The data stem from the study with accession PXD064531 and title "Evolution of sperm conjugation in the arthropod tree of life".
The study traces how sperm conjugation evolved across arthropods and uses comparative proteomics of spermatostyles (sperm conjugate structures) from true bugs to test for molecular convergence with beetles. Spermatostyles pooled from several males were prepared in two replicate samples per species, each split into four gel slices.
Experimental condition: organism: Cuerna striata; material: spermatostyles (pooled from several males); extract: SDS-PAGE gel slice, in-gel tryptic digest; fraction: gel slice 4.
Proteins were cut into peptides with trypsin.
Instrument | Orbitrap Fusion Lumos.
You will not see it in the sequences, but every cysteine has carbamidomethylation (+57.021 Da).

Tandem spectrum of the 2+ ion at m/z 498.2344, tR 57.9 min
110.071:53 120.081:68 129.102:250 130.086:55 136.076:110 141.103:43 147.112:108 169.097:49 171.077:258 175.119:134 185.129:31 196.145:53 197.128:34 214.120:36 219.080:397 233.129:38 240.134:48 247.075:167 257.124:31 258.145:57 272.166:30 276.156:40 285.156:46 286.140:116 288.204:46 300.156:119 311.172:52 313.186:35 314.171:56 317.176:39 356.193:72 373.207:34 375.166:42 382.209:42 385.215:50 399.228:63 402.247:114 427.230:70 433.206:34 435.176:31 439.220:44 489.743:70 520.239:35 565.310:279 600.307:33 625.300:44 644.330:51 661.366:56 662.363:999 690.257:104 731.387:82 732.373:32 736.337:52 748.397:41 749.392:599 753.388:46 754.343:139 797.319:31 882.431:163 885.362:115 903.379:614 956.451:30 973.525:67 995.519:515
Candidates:
#1 DMSPYNIR (secure)
Modified residues: none
Monoisotopic mass: 994.4542 Da
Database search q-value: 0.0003
Source protein: Uncharacterized protein (g.17566, A0A1B6FW26)
Neutral mass: 994.454 Da
Identified fragments:
ion	m/z
y1	175.119
y2	288.204
y3	402.247
y4	565.310
y5	662.363
y6	749.392
b2	247.075
y6-18	731.387
y6-17	732.373
b6-18	690.257
a2	219.080
int. PYN	375.166
immonium Y	136.076